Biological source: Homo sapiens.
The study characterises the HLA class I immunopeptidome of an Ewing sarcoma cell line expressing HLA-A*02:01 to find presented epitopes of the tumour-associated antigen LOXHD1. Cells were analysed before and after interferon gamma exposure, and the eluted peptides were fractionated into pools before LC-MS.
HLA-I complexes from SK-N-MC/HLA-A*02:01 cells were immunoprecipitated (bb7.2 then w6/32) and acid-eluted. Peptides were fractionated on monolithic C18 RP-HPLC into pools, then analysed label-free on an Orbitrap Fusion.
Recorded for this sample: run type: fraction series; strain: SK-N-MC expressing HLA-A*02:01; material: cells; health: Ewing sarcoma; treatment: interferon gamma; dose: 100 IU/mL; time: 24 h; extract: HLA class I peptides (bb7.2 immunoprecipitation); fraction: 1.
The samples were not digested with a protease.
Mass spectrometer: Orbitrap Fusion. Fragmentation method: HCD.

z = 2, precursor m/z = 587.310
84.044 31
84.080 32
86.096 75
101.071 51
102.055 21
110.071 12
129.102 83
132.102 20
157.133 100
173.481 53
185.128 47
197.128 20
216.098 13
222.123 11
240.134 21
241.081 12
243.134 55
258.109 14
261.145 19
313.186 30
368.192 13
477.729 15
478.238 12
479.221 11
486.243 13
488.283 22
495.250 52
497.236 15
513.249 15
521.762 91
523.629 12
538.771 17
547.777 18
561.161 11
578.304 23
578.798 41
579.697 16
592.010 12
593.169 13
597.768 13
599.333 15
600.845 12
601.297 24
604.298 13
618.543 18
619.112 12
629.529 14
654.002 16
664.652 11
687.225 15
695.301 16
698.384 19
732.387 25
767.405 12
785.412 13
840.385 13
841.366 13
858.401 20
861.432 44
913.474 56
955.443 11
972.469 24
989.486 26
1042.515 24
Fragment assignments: {"a2": 157.133, "b9++": 521.762, "immonium L/I": 86.096, "b8": 913.474, "y2-H2O": 243.134, "y8++": 495.250, "immonium Q": 101.071, "b2": 185.128, "y7": 861.432, "precursor-NH3++": 578.798, "immonium K-NH3": 84.080, "immonium E-H2O": 84.044, "b3": 313.186, "y8": 989.486, "y6": 732.387, "y8-NH3": 972.469, "b9": 1042.515, "precursor-H2O++": 578.304, "immonium E": 102.055, "y1": 132.102, "b6": 698.384, "y2": 261.145, "b9-NH3++": 513.249, "internal-QE": 258.109, "y5": 604.298, "y8-H2O++": 486.243, "b7": 785.412, "internal-QS": 216.098, "b7-H2O": 767.405}
First choice: ALQEKQSQEL
Estimated probability: 0.99
Mods: none | Formula: C49H84N14O19 | Explained intensity: 62% | Backbone bonds with an ion: 8 of 9 | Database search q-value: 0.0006 | Source protein: Zinc finger MIZ domain-containing protein 2 (ZMIZ2, Q8NF64) | Order taken from the database: A1-L2